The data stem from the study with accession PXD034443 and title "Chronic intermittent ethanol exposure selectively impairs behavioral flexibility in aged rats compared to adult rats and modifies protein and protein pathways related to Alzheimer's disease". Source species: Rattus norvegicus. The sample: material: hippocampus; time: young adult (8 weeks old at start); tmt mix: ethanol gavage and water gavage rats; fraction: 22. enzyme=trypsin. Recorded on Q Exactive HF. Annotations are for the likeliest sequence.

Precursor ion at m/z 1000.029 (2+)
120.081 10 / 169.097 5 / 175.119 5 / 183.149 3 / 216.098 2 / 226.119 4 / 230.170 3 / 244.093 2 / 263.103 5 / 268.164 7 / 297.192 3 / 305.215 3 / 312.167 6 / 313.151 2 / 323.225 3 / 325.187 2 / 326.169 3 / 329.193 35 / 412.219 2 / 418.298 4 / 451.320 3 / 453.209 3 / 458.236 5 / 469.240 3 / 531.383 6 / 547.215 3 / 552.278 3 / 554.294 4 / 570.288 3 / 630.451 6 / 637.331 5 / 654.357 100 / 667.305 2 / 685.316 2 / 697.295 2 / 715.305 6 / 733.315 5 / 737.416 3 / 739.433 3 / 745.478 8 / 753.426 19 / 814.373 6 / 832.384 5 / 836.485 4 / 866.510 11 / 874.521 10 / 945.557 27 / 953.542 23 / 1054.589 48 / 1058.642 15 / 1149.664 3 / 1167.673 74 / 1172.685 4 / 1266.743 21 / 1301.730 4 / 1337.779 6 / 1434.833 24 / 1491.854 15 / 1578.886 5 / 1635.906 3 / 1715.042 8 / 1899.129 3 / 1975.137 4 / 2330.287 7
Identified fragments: 175.119 (y1 +R) | 329.193 (y3 +PG) | 458.236 (y4 +E) | 654.357 (y6 +PV) | 753.426 (y7 +V) | 866.510 (y8 +L) | 953.542 (y9 +S) | 1054.589 (y10 +T) | 1167.673 (y11 +L) | 1266.743 (y12 +V) | 1337.779 (y13 +A) | 1434.833 (y14 +P) | 1491.854 (y15 +G) | 1578.886 (y16 +S) | 1635.906 (y17 +G) | 263.103 (b2 +FD) | 733.315 (b8) | 832.384 (b9 +V) | 312.167 (y3-NH3) | 637.331 (y6-NH3) | 1149.664 (y11-H2O) | 547.215 (b6-H2O) | 715.305 (b8-H2O) | 814.373 (b9-H2O) | 169.097 (internal-PA) | 226.119 (internal-GPA) | 268.164 (internal-PAV) | 313.151 (internal-SGPA) | 325.187 (internal-GPAV) | 326.169 (internal-PVE) | 120.081 (imm F)
Putative peptide: FDTGSGPAVLTSLVPVEPGR
Confidence: near certain, 99%
PTMs: none
Share of listed intensity explained: 74%
Backbone bonds with an ion: 16 of 19
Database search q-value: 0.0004
Neutral mass: 1998.043 Da
Residues the ladder does not order: F1-D2, P15-V16, P18-G19